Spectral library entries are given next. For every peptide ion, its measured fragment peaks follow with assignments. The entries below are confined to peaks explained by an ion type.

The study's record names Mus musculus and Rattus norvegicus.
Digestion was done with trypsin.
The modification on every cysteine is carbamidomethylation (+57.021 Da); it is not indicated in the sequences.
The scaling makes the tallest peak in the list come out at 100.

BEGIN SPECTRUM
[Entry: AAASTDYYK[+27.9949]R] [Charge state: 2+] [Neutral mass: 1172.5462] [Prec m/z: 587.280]
[115.087,52%][a2] [131.081,7%][internal AS-CO] [136.075,9%][Y immonium] [143.081,100%][b2] [159.076,14%][internal AS]
[161.091,4%][internal ST-CO] [171.076,5%][internal ST-H2O] [175.118,19%][y1] [189.086,4%][internal ST] [214.118,28%][b3]
[230.113,5%][internal AAS] [283.139,4%][b4-H2O] [301.151,6%][b4] [314.179,4%][y2-NH3] [331.206,9%][y2]
[428.203,9%][y6-H2O^2] [471.719,4%][y7-H2O^2] [477.244,4%][y3-NH3] [494.270,30%][y3] [657.333,63%][y4]
[772.358,53%][y5] [873.406,55%][y6] [942.421,4%][y7-H2O] [960.438,76%][y7] [1013.459,6%][y8-H2O]
[1031.475,53%][y8] [1102.507,5%][y9]
END SPECTRUM
Conf.: fairly confident

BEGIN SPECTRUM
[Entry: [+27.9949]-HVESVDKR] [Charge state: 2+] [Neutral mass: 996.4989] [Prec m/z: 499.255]
[110.071,38%][H immonium] [138.066,5%][a1] [166.061,81%][b1] [175.119,27%][y1] [237.134,24%][a2]
[247.118,8%][b2-H2O] [265.129,32%][b2] [303.213,100%][y2] [366.177,9%][a3] [376.161,4%][b3-H2O]
[394.169,12%][b3] [418.238,5%][y3] [463.195,5%][b4-H2O] [490.250,22%][prec-H2O^2] [562.264,5%][b5-H2O]
[604.338,23%][y5] [667.300,4%][a6] [677.286,14%][b6-H2O] [695.298,10%][b6] [715.374,10%][y6-H2O]
[733.383,54%][y6] [832.452,20%][y7]
END SPECTRUM
Conf.: fairly confident